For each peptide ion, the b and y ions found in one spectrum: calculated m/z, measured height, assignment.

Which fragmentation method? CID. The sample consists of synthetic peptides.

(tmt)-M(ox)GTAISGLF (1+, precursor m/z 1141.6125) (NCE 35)
377.206 3 b1
535.275 7 b3
606.312 24 b4
719.396 43 b5
765.414 2 y8
806.428 22 b6
863.449 26 b7
976.534 100 b8

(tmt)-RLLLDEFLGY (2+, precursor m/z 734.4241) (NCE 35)
239.103 3 y2
352.187 4 y3
386.271 3 b1
420.779 44 b5^2
485.300 41 b6^2
499.255 3 y4
558.834 11 b7^2
612.439 4 b3
615.376 100 b8^2
628.298 5 y5
840.550 22 b5
969.493 5 y8
1116.661 7 b7
1229.745 1 b8

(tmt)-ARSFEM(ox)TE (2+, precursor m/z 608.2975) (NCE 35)
249.108 18 y2
301.207 3 b1
346.208 11 b4^2
396.144 45 y3
410.729 100 b5^2
457.308 9 b2
458.197 5 y7^2
484.247 41 b6^2
525.186 22 y4
534.771 94 b7^2
544.340 58 b3
672.255 2 y5
691.409 6 b4
759.287 3 y6
820.451 16 b5
915.388 3 y7
967.487 9 b6
1068.535 3 b7

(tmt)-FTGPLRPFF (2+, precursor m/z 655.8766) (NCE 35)
313.155 6 y2
377.239 33 b1
410.207 15 y3
417.237 2 y7^2
451.276 100 b6^2
478.286 22 b2
499.803 7 b7^2
535.308 35 b3
566.309 5 y4
573.337 46 b8^2
632.361 6 b4
679.393 1 y5
745.445 28 b5
776.445 13 y6
833.467 29 y7
901.546 14 b6
934.515 55 y8

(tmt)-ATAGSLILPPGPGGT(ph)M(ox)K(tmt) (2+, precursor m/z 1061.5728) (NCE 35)
376.276 2 y1
473.292 1 b3
523.311 3 y2
530.314 2 b4
617.346 4 b5
730.430 10 b6
761.347 1 y4
796.920 1 y13^2
818.368 4 y5
825.430 1 y14^2
843.514 32 b7
860.949 6 y15^2
915.421 3 y6
956.598 100 b8
972.442 18 y7
1069.495 10 y8
1166.548 34 y9
1207.725 2 b11
1279.632 6 y10
1392.716 3 y11

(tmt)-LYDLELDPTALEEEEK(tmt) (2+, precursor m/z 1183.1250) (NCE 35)
343.254 1 b1
376.276 2 y1
505.318 3 y2
506.318 3 b2
621.345 24 b3
634.361 3 y3
734.429 6 b4
763.404 5 y4
863.471 17 b5
892.446 3 y5
976.555 12 b6
1005.530 5 y6
1076.567 4 y7
1091.582 94 b7
1274.668 100 y9
1289.683 1 b9
1360.720 2 b10
1389.695 16 y10
1473.804 3 b11
1502.779 11 y11
1602.846 3 b12
1631.821 6 y12
1731.889 2 b13
1744.905 17 y13
1859.932 3 y14
1860.932 3 b14
1989.974 2 b15